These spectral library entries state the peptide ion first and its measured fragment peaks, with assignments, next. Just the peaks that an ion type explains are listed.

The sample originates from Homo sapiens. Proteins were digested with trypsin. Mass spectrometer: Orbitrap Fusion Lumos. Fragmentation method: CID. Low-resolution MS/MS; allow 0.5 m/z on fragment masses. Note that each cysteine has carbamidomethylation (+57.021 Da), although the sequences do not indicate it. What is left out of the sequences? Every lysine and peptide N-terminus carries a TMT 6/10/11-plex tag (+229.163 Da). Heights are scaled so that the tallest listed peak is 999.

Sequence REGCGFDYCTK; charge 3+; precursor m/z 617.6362
(526.60,999) <b7++>
(800.49,270) <y4>
(477.43,142) <y2>
(637.42,76) <y3>
(376.39,47) <y1>
(478.32,45) <y2 M+1>
(638.39,38) <y3 M+1>
(468.99,27) <b6++>
(772.46,23) <b5-NH3>
ID confidence: confident, 99%